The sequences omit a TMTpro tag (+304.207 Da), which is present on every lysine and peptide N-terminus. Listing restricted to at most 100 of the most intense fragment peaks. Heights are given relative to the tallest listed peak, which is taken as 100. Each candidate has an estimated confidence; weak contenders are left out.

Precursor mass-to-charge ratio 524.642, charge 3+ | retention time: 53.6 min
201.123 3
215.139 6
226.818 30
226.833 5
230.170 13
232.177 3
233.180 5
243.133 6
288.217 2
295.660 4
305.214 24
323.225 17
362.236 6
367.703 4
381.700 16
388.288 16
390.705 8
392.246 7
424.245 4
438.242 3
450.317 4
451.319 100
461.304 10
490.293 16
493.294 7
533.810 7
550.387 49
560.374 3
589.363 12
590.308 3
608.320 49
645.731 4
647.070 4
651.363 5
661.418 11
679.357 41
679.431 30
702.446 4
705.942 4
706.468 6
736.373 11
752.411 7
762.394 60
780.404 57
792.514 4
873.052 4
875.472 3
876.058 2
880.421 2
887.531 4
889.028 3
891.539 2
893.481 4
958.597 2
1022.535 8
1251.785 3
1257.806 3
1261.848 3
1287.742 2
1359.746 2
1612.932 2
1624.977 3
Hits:
  STDATLEVK (confidence 65%)
  STDATIEVK (confidence 35%)
I/L variants: identical fragment masses.
Neutral mass: 1570.904 Da
Identified fragments, taking the likeliest candidate: internal TL = 215.139; internal LE = 243.133; tag ion = 305.214; b1 = 392.246; y1 = 451.319; b2 = 493.294; y2 = 550.387; b3-H2O = 590.308; b3 = 608.320; a4 = 651.363; y3-H2O = 661.418; b4 = 679.357; y3 = 679.431; a5 = 752.411; b5-H2O = 762.394; b5 = 780.404; y4 = 792.514; b6-H2O = 875.472; b6 = 893.481; b7 = 1022.535

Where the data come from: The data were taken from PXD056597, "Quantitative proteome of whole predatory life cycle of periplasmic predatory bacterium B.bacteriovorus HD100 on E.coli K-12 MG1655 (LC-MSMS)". Sample species: Bdellovibrio bacteriovorus HD100. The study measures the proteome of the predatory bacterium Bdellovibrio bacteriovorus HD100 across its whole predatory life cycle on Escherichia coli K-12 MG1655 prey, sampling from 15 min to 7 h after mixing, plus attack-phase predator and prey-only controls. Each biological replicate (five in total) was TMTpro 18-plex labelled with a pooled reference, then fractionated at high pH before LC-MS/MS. Cleavage enzyme: trypsin. Tandem mass spectra were obtained on Orbitrap Fusion Lumos.